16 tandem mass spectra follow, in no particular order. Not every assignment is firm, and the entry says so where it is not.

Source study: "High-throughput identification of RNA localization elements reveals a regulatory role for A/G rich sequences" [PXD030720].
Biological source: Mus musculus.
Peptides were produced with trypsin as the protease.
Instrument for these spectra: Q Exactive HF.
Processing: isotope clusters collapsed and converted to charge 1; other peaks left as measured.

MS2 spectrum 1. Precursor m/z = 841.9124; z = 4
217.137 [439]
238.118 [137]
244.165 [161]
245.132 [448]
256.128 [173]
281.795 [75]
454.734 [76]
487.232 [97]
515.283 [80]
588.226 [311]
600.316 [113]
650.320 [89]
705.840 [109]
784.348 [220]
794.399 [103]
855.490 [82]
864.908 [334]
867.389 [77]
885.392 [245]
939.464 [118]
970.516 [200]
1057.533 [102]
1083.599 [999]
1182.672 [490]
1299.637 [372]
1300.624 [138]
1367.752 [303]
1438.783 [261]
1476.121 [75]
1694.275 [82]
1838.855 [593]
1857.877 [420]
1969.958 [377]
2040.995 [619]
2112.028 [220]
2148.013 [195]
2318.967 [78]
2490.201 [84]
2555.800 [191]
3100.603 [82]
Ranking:
  QDAGSEPVTPASLAALQSDVQPVGHDYVEEVR (90%)
Monoisotopic mass: 3363.6219 Da
Identified fragments: 238.118: int. PAS-H2O; 256.128: int. PAS; 588.226: b6; 650.320: y11++; 705.840: y12-NH3++; 784.348: b8; 794.399: y6; 864.908: y15++; 867.389: b9-H2O; 885.392: b9; 1299.637: y11; 1838.855: b19; 1969.958: y17; 2040.995: y18; 2112.028: y19

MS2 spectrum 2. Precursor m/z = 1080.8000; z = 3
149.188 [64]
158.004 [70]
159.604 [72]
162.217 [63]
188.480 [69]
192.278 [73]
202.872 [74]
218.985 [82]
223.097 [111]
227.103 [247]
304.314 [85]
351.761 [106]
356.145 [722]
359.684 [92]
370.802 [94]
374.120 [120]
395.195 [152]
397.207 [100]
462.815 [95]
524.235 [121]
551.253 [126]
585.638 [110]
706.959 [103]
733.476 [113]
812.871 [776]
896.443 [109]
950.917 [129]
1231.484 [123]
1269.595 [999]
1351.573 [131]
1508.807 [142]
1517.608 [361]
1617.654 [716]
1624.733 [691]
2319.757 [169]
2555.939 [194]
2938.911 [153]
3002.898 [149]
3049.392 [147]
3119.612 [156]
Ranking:
  ELDEHELDYDEEVPEEPAPAAQEEEAEK (60%)
Identified fragments: 356.145: int. PEE; 374.120: int. DEE; 395.195: int. EPAP; 524.235: int. PEEPA; 551.253: y10++; 812.871: y15++; 1269.595: y12; 1624.733: y15

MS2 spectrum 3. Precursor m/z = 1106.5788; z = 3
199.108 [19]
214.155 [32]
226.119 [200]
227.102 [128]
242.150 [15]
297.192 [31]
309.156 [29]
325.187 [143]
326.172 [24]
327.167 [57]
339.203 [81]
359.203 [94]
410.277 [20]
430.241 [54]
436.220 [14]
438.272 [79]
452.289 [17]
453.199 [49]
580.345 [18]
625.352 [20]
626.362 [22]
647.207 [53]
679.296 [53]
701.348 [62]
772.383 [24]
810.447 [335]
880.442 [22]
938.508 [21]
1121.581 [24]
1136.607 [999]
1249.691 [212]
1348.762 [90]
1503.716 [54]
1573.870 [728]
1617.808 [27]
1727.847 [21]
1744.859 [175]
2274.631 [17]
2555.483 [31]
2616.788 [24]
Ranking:
  QIPLQSPDLEFGSGFQPQVLPTQPSPVAPSR (90%)
Monoisotopic mass: 3316.7092 Da
Identified fragments: 199.108: int. PT; 214.155: a2; 226.119: int. QP; 242.150: b2; 309.156: int. PTQ-H2O; 325.187: int. PQV; 326.172: int. PDL; 327.167: int. PTQ; 339.203: b3; 359.203: y3; 430.241: y4; 438.272: int. PQVL; 452.289: b4; 580.345: b5; 625.352: y12++; 626.362: y6; 810.447: y8; 938.508: y9; 1121.581: b10; 1136.607: y11; 1249.691: y12; 1348.762: y13; 1573.870: y15; 1744.859: b16

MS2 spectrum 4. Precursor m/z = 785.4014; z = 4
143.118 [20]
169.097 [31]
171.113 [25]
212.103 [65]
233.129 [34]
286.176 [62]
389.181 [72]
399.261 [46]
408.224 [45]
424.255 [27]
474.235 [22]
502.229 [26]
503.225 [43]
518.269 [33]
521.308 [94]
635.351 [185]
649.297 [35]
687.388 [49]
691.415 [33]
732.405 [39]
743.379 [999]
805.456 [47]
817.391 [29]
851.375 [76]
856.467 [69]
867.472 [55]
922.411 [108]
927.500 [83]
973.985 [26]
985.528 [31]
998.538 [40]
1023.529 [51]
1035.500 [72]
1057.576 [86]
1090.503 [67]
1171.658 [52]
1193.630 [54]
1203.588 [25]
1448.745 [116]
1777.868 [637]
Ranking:
  AVPNPVINPYQPAPPSGYFMAAIPQTQNR (90%)
Monoisotopic mass: 3137.5757 Da
Identified fragments: 143.118: a2; 169.097: int. PA; 171.113: b2; 212.103: int. PN; 389.181: int. PYQ; 408.224: int. VPNP; 424.255: int. NPVI; 502.229: int. PPSGY; 503.225: int. NPYQ; 518.269: y4; 521.308: int. PNPVI; 635.351: int. PNPVIN; 649.297: int. PPSGYF; 691.415: b7; 743.379: y6; 805.456: b8; 856.467: y7; 927.500: y8; 998.538: y9; 1193.630: b11; 1777.868: y16

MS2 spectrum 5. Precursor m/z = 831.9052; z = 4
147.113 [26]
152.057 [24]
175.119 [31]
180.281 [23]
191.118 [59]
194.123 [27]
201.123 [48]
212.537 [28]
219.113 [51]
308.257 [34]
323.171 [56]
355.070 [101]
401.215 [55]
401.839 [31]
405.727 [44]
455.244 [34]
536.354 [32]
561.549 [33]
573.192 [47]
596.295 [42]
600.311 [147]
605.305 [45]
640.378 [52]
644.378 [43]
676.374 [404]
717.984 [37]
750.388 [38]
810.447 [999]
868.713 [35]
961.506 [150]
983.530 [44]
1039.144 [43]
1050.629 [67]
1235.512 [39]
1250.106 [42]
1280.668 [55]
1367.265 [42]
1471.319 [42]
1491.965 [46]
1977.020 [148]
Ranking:
  AFEDTADDAGELIEERPPFPAATAPLAQPER (60%)
Identified fragments: 175.119: y1; 191.118: a2; 219.113: b2; 401.215: y3; 405.727: y7++; 600.311: y5; 810.447: y7; 1235.512: b12; 1977.020: y18

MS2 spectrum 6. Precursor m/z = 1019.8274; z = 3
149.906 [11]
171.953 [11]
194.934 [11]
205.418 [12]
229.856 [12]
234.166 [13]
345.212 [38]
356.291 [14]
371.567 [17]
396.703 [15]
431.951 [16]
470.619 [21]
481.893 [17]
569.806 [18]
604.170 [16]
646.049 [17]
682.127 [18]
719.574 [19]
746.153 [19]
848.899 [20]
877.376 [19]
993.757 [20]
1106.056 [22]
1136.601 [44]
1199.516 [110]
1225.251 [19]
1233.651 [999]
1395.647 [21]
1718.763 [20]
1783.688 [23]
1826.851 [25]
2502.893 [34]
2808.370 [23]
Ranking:
  GTETSQVEHTEPVAQTEPPEGTFLFPTK (60%)
Identified fragments: 345.212: y3; 1136.601: y10; 1199.516: b11; 1233.651: y11; 1395.647: b13

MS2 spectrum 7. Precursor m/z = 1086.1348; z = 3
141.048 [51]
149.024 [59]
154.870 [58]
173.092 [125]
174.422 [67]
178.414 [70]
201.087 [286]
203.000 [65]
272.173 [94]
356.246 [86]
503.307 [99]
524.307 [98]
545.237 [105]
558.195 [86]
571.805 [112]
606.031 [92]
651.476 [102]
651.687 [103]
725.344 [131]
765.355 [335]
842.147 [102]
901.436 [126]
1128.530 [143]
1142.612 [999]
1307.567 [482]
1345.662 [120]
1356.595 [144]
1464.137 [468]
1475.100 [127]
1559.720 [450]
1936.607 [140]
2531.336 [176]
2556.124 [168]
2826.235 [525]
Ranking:
  AEETDVDDEFERPTMSFESYLSYDQPR (60%)
Identified fragments: 173.092: a2; 201.087: b2; 272.173: y2; 765.355: y6; 1128.530: y9; 1464.137: y24++; 2826.235: y23

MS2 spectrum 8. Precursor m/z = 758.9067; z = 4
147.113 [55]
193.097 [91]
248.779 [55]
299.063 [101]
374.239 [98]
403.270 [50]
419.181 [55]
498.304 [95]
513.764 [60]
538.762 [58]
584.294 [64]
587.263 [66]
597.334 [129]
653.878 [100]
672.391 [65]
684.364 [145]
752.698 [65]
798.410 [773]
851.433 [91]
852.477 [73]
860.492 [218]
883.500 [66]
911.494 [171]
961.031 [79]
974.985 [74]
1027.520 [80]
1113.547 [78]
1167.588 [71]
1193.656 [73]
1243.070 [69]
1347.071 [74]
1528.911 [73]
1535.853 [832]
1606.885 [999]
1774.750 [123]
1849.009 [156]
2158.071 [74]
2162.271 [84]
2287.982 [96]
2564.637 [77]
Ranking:
  RLEVADGGLDSAELATQLGVEHQAVVGAVK (90%)
Monoisotopic mass: 3031.5938 Da
Identified fragments: 147.113: y1; 374.239: y4; 498.304: b4; 513.764: b10++; 597.334: y12++; 653.878: y13++; 684.364: b6; 798.410: b8; 860.492: y17++; 883.500: a9; 911.494: b9; 1113.547: b11; 1193.656: y12; 1535.853: y15; 1606.885: y16; 1849.009: y18

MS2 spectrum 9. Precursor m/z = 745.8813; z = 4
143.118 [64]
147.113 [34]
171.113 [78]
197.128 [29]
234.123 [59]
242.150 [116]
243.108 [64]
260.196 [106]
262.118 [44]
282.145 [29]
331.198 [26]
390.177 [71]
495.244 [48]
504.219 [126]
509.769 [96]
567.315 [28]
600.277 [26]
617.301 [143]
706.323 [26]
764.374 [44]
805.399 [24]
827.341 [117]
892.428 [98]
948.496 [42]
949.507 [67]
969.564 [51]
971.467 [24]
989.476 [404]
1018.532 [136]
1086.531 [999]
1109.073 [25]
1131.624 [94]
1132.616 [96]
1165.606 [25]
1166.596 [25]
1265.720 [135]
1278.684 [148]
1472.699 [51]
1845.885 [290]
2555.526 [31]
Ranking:
  NFQNIFPPSATLHLSNIPPSVSEDDLK (90%)
Monoisotopic mass: 2979.4978 Da
Identified fragments: 147.113: y1; 234.123: a2; 243.108: int. QN; 260.196: y2; 262.118: b2; 282.145: int. PPS; 390.177: b3; 495.244: y9++; 504.219: b4; 567.315: int. PPSATL; 600.277: b5-NH3; 617.301: b5; 706.323: y6; 764.374: b6; 805.399: y7; 892.428: y8; 971.467: y9-H2O; 989.476: y9; 1086.531: y10; 1109.073: y21++

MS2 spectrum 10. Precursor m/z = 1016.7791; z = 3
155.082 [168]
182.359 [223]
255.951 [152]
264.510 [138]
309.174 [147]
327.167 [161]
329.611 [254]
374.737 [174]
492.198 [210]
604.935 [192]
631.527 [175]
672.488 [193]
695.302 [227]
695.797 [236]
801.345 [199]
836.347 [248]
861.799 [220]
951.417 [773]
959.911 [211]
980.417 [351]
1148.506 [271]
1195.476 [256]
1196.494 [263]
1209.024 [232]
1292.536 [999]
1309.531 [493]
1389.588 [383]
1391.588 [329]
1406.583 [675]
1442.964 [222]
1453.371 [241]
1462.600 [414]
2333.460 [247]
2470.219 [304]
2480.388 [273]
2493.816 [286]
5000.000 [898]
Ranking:
  GAINM[Oxidation]GDAFSPAPAGTQGPPPMMGMNMNNR (60%)
Identified fragments: 327.167: int. PAGT; 695.302: y12++; 836.347: y7; 980.417: b10; 1148.506: b12; 1195.476: y10; 1292.536: y11; 1389.588: y12

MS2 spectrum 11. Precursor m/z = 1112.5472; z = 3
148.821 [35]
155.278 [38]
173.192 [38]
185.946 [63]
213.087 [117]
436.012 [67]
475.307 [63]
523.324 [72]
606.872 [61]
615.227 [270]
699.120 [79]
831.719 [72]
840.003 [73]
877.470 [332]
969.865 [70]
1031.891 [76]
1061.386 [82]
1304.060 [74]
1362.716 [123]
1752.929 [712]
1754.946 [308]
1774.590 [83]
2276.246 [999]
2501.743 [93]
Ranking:
  DPESGETETDPGLAALPQQLLFVHQGETDLK (60%)
Identified fragments: 213.087: b2; 523.324: int. PGLAAL; 615.227: b6; 1061.386: b10; 1752.929: y15

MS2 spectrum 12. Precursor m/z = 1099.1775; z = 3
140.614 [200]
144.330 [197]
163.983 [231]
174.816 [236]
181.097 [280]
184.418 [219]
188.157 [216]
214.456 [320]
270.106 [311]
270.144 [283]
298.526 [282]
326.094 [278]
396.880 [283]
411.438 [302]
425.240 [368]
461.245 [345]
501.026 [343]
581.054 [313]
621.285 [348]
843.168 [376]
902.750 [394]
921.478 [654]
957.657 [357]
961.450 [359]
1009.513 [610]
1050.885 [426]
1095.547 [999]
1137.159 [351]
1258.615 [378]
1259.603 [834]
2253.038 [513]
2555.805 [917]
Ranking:
  EGEAGMALTYDPTAALQNGFYSSPYSLATNR (60%)
Identified fragments: 270.144: int. PTA; 461.245: y4; 621.285: y11-NH3++; 921.478: y8; 1095.547: y10; 1258.615: y11

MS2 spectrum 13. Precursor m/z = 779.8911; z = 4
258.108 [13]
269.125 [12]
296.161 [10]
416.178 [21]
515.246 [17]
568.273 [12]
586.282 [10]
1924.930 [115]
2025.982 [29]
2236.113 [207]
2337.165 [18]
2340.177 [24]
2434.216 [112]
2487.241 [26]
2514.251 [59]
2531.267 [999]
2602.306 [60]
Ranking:
  GTQEVAPPTPLTPTSHTANTSPRPVSGMER (90%)
Monoisotopic mass: 3115.5357 Da
Identified fragments: 258.108: int. QE; 269.125: b3-H2O; 296.161: int. PPT; 416.178: b4; 515.246: b5; 568.273: b6-H2O; 586.282: b6; 1924.930: y18; 2025.982: y19; 2236.113: y21; 2337.165: y22; 2434.216: y23; 2514.251: y24-NH3; 2531.267: y24; 2602.306: y25

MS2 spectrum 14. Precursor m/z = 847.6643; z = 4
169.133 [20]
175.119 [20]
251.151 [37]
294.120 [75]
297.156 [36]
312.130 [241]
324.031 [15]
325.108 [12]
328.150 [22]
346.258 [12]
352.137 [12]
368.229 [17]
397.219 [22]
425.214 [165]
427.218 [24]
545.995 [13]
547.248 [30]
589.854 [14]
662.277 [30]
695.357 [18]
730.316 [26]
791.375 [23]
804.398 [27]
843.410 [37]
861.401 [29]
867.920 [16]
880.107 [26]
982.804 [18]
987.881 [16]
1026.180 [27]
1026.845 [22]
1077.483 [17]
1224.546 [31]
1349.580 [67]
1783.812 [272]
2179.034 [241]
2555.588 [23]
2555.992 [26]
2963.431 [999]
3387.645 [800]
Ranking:
  SSHLPTEVTEKPQAVPVSFEFSEAKDENER (90%)
Monoisotopic mass: 3386.6266 Da
Identified fragments: 175.119: y1; 251.151: int. HL; 294.120: b3-H2O; 297.156: int. PQA; 312.130: b3; 328.150: int. PTE; 397.219: a4; 425.214: b4; 427.218: int. PTEV; 547.248: y4; 662.277: y5; 843.410: precursor-NH3++++; 861.401: y7; 1026.180: y27+++; 1077.483: y9; 1224.546: y10; 1783.812: y15; 2179.034: y19; 2963.431: y26; 3387.645: precursor

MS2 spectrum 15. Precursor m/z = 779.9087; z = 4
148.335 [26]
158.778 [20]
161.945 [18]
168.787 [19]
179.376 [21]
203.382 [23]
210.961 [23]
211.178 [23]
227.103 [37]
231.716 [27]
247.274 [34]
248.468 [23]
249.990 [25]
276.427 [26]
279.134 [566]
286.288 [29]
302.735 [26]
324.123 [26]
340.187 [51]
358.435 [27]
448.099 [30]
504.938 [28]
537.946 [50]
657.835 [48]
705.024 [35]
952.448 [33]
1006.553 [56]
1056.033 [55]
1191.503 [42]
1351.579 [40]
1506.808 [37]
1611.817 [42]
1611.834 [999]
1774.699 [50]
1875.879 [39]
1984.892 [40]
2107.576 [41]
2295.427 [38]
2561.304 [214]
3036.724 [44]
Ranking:
  SKPELPPGLSPEATTPVTPSRPEGGETGLSK (60%)
Identified fragments: 227.103: int. PE; 340.187: int. PEL; 537.946: y16+++; 657.835: y13++; 1006.553: b10; 1056.033: y21++; 1611.834: y16

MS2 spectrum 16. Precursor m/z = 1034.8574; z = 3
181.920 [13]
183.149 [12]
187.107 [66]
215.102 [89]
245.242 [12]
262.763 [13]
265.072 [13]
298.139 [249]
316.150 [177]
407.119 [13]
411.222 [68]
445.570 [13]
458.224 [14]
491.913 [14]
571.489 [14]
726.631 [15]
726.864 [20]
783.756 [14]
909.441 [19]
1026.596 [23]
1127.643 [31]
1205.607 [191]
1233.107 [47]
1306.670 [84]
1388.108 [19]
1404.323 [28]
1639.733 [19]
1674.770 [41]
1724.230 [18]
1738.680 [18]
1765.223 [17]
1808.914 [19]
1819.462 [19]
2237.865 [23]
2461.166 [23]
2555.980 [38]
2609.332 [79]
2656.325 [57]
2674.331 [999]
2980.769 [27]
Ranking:
  DVTLPLEAERPLVTDM[Oxidation]TPSLETEMTLGK (60%)
Identified fragments: 187.107: a2; 215.102: b2; 298.139: b3-H2O; 316.150: b3; 411.222: b4-H2O; 1205.607: y11; 2656.325: y24-H2O; 2674.331: y24